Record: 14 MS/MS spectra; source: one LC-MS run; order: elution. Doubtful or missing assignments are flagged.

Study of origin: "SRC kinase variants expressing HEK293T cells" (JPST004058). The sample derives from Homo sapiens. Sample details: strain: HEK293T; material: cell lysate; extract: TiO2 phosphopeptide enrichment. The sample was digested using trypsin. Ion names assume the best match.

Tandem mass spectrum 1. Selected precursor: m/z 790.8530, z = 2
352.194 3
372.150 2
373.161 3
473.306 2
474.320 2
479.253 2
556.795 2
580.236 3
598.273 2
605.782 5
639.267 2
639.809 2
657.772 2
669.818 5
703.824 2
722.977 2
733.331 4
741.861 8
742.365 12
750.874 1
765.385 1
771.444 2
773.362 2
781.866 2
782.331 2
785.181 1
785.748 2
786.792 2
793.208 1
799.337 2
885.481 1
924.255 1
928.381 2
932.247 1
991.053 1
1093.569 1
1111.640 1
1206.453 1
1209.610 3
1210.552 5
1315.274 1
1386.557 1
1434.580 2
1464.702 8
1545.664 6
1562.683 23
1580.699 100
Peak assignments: y(4) at 473.306 | b(3) at 372.150 | b(7) at 799.337 | b(12) at 1434.580 | y(7)-H3PO4 at 771.444 | y(8)-H3PO4 at 885.481 | b(5)-H2O at 580.236 | precursor-H3PO4++ at 741.861 | precursor-NH3++ at 782.331 | precursor at 1580.699 | precursor-H3PO4++ isotope at 742.365
Assignment: ENQPENSQT(ph)PTKK
Probability: 60%
Other contenders: ENQPENS(ph)QTPTKK [30%]
These differ only in where the modification sits.
Protein match: Cell division cycle protein 20 homolog (CDC20, Q12834)
Protein positions: 98-110
Precursor neutral mass: 1579.691 Da

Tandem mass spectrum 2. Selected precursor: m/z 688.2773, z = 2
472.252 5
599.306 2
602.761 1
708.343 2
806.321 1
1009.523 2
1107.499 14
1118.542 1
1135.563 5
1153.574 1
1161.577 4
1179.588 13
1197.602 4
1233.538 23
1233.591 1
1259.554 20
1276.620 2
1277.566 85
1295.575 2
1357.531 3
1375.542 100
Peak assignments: y(4) at 472.252 | y(10) at 1107.499 | y(10)-H3PO4 at 1009.523 | b(8)-H3PO4 at 806.321 | precursor at 1375.542
Assignment: TS(ph)PGGRTS(ph)PEAR
Probability: 50%
Other contenders: T(ph)SPGGRTS(ph)PEAR [5%]
These differ only in where the modification sits.
Precursor neutral mass: 1374.540 Da

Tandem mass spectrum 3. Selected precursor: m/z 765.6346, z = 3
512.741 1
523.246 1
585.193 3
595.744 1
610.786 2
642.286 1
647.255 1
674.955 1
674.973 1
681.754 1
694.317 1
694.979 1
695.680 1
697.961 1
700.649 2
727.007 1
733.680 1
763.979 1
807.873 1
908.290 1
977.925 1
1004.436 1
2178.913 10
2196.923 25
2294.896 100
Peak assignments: y(10) at 1004.436 | y(14)++ at 694.317 | b(5) at 585.193 | b(7) at 908.290 | b(12)++ at 681.754 | precursor at 2294.896
Assignment: S(ph)SSKDS(ph)RPSQAAGDNQGDEAK
Probability: 20%
Other contenders: SS(ph)SKDS(ph)RPSQAAGDNQGDEAK [15%]; SSS(ph)KDS(ph)RPSQAAGDNQGDEAK [10%]
These differ only in where the modification sits.
Precursor neutral mass: 2293.882 Da

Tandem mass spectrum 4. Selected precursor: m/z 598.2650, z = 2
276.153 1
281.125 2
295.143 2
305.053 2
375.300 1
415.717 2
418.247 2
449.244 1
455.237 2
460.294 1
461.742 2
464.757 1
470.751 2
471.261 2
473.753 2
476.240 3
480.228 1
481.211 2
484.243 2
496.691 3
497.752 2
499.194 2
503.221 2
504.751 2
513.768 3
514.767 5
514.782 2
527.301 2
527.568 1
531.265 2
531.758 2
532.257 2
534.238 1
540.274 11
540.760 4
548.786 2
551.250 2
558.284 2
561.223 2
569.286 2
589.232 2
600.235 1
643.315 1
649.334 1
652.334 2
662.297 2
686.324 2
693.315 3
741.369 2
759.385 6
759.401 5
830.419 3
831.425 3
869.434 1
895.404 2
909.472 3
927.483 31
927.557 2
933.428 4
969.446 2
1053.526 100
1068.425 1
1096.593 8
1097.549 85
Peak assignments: y(2) at 276.153 | y(4) at 534.238 | y(6) at 759.385 | y(7) at 830.419 | y(7)++ at 415.717 | y(8) at 927.483 | y(9)++ at 514.767 | b(6) at 662.297 | y(6)-H2O at 741.369 | y(8)-H2O at 909.472 | y(8)-H2O++ at 455.237
Assignment: S(ph)TPAPKEEEK
Probability: 98%
Other contenders: n/a
Protein match: E3 ubiquitin-protein ligase UBR5 (UBR5, O95071)
Protein positions: 636-645
Precursor neutral mass: 1194.515 Da

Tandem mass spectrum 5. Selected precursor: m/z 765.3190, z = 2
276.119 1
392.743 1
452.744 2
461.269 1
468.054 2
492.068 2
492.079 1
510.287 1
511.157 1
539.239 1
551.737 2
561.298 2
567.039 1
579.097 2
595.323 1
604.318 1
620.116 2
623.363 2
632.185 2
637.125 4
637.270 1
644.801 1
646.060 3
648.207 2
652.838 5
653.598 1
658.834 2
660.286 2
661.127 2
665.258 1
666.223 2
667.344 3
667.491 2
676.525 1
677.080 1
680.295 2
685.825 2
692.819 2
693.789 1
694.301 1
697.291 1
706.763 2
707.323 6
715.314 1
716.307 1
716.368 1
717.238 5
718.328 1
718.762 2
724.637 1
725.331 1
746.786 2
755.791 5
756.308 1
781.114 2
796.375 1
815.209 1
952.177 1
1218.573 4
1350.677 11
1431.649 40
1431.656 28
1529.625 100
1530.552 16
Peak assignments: y(10) at 1218.573 | b(5) at 511.157 | b(6) at 648.207 | b(7) at 815.209 | y(11)-H3PO4++ at 604.318 | y(11)-NH3++ at 644.801 | b(7)-H3PO4 at 717.238 | precursor-H2O++ at 756.308 | precursor at 1529.625
Assignment: GS(ph)SAQHS(ph)PSSLRR
Probability: 40%
Other contenders: GS(ph)SAQHSPSS(ph)LRR [20%]; GS(ph)SAQHSPS(ph)SLRR [15%]; GSS(ph)AQHS(ph)PSSLRR [5%]
These differ only in where the modification sits.
Protein match: Endonuclease/exonuclease/phosphatase family domain-containing protein 1 (EEPD1, Q7L9B9)
Protein positions: 104-116
Precursor neutral mass: 1528.623 Da

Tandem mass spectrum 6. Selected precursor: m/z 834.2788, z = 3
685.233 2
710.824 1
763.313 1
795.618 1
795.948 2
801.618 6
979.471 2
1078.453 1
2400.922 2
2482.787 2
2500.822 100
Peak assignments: y(6) at 763.313 | b(11)++ at 685.233 | precursor-H3PO4+++ at 801.618 | precursor at 2500.822
Assignment: GFEEEHKDS(ph)DDDS(ph)SDDEQEK
Probability: 30%
Other contenders: GFEEEHKDS(ph)DDDSS(ph)DDEQEK [25%]
These differ only in where the modification sits.
Precursor neutral mass: 2499.815 Da

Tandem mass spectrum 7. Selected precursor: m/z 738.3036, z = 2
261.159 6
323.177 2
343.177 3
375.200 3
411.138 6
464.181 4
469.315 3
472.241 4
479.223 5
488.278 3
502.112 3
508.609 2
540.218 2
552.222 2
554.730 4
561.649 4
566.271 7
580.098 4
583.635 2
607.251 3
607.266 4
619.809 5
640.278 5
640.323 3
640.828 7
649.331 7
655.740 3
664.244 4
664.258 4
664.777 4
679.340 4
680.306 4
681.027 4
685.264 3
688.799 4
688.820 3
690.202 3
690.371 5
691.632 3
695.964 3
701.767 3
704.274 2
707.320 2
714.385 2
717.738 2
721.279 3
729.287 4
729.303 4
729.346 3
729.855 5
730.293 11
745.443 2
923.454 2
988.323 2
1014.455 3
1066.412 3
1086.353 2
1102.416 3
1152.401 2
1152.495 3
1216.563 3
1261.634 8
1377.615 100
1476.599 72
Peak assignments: y(2) at 261.159 | y(3) at 375.200 | y(4) at 488.278 | y(6) at 714.385 | y(10) at 1152.495 | b(3) at 411.138 | b(8) at 988.323 | b(6)-H3PO4 at 664.244 | precursor-H2O++ at 729.287
Assignment: S(ph)RSPSS(ph)PELNNK
Probability: 50%
Other contenders: S(ph)RSPS(ph)SPELNNK [15%]; SRS(ph)PSS(ph)PELNNK [15%]
These differ only in where the modification sits.
Precursor neutral mass: 1474.593 Da

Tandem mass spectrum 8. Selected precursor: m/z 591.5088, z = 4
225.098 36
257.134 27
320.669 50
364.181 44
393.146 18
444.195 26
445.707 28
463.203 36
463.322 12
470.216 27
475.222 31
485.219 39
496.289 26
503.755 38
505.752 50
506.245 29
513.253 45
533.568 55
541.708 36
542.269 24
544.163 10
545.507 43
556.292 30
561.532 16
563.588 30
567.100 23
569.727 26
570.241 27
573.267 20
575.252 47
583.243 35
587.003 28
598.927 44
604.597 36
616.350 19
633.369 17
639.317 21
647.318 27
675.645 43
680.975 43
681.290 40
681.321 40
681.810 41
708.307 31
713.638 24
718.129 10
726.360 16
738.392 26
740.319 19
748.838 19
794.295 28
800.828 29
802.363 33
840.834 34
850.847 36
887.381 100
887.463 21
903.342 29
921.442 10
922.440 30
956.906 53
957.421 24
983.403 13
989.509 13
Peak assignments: y(9) at 887.381 | y(9)++ at 444.195 | y(17)+++ at 604.597 | y(18)++ at 956.906 | y(19)+++ at 681.290 | y(20)+++ at 713.638 | b(2) at 225.098 | y(14)-H3PO4++ at 681.810 | y(16)-H2O++ at 840.834 | b(6)-H2O at 647.318 | precursor-H2O++++ at 587.003
Assignment: SHPETLTHTAS(ph)PHPGGAEEGDR
Probability: 65%
Other contenders: SHPETLTHT(ph)ASPHPGGAEEGDR [10%]; SHPET(ph)LTHTASPHPGGAEEGDR [10%]
These differ only in where the modification sits.
Protein match: Ankyrin repeat and SAM domain-containing protein 1A (ANKS1A, Q92625)
Protein positions: 579-600
Precursor neutral mass: 2362.006 Da

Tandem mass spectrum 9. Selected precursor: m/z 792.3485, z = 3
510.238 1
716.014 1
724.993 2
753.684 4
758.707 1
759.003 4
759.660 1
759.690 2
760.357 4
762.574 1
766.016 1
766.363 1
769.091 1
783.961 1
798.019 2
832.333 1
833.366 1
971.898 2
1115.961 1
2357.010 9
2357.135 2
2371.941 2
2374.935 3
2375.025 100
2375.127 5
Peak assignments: y(15)++ at 833.366 | y(19)+++ at 724.993 | b(17)++ at 971.898 | precursor-H3PO4+++ at 759.690 | precursor at 2375.025
Assignment: DSHEQLNNTSSSS(ph)PQHLSAQK
Probability: 30%
Other contenders: DSHEQLNNTSSS(ph)SPQHLSAQK [10%]; DSHEQLNNTSS(ph)SSPQHLSAQK [5%]; DSHEQLNNTS(ph)SSSPQHLSAQK [5%]
These differ only in where the modification sits.
Precursor neutral mass: 2374.024 Da

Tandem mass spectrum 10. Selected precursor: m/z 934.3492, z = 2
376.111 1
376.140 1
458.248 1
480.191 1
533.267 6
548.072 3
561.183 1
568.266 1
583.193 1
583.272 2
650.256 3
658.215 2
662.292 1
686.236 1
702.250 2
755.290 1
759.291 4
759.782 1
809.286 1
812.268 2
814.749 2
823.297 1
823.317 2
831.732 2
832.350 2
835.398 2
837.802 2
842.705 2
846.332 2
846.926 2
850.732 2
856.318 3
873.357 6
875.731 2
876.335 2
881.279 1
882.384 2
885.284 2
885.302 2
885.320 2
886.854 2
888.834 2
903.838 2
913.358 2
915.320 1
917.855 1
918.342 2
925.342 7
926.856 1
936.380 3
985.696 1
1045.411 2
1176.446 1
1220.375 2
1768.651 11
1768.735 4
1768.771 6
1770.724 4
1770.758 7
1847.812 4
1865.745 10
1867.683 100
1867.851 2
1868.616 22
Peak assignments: y(6) at 533.267 | y(8) at 873.357 | y(10) at 1045.411 | y(11) at 1176.446 | b(9) at 823.297 | precursor-H2O++ at 925.342 | precursor at 1867.683
Assignment: MGGGGAM(ox)NMGDPY(ph)GSGGQK
Probability: 40%
Other contenders: M(ox)GGGGAMNMGDPYGS(ph)GGQK [10%]; M(ox)GGGGAMNMGDPY(ph)GSGGQK [5%]
These differ only in where the modification sits.
Precursor neutral mass: 1866.684 Da

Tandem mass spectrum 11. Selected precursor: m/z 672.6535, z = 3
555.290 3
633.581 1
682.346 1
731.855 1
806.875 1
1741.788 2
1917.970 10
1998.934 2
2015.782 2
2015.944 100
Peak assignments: y(11)++ at 682.346 | b(13)++ at 806.875 | b(14) at 1741.788 | b(5)-H3PO4 at 555.290 | precursor at 2015.944
Assignment: SRIES(ph)PERTDVYVEQK
Probability: 50%
Other contenders: S(ph)RIESPERTDVYVEQK [10%]
These differ only in where the modification sits.
Precursor neutral mass: 2014.939 Da

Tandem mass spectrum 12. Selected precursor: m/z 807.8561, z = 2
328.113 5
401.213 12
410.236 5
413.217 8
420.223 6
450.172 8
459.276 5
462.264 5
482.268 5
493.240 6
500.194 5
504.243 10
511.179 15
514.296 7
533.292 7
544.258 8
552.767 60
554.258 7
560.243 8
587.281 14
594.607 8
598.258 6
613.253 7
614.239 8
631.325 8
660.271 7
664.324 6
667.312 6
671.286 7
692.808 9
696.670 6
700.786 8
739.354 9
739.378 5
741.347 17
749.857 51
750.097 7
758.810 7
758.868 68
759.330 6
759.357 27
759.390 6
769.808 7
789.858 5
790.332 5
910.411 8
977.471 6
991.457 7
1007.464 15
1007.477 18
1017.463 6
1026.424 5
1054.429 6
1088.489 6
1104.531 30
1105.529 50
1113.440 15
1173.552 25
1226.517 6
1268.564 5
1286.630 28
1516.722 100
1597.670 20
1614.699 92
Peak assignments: y(6) at 739.354 | y(8) at 910.411 | y(9) at 1007.477 | y(9)++ at 504.243 | y(10) at 1104.531 | y(10)++ at 552.767 | y(12)++ at 692.808 | b(4) at 511.179 | y(10)-NH3++ at 544.258 | y(11)-H3PO4 at 1173.552 | y(11)-H3PO4++ at 587.281 | y(12)-H3PO4 at 1286.630 | b(7)-H3PO4 at 664.324 | precursor-H3PO4++ at 758.868 | precursor at 1614.699
Assignment: ETLS(ph)PPGNGC(cam)AIYR
Probability: 99%
Other contenders: n/a
Protein match: BCL-6 corepressor (BCOR, Q6W2J9)
Protein positions: 485-498
Precursor neutral mass: 1613.698 Da

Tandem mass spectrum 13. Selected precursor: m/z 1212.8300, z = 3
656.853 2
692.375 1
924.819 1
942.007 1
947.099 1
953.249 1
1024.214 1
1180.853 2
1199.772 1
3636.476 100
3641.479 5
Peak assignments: nothing assigned
Assignment: unidentified
Precursor neutral mass: 3635.468 Da

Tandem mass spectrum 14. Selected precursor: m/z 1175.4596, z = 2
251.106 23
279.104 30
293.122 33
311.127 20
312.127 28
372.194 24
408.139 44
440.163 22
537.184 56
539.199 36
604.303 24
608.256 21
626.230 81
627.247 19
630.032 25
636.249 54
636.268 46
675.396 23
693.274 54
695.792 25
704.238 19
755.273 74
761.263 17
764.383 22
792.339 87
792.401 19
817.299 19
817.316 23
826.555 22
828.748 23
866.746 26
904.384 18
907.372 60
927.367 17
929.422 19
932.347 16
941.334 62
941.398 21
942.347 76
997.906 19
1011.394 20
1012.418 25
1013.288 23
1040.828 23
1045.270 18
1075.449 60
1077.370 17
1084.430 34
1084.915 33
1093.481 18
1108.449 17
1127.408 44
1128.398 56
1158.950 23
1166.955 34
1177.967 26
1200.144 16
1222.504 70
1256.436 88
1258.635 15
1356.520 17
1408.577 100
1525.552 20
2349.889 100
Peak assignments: y(2) at 311.127 | y(3) at 440.163 | y(5) at 626.230 | y(6) at 755.273 | y(8) at 941.334 | y(10) at 1127.408 | y(11) at 1256.436 | b(3) at 408.139 | b(4) at 537.184 | b(5) at 636.249 | b(6) at 693.274 | b(7) at 792.339 | b(8) at 907.372 | b(10) at 1093.481 | b(11) at 1222.504 | b(13) at 1408.577 | b(10)-H2O at 1075.449 | a(2) at 251.106 | a(5) at 608.256
Assignment: DYEEVGVDSVEGEGEEEGEEY selected as M+1
Probability: 90%
Other contenders: n/a
Precursor neutral mass: 2348.905 Da (M+1 peak)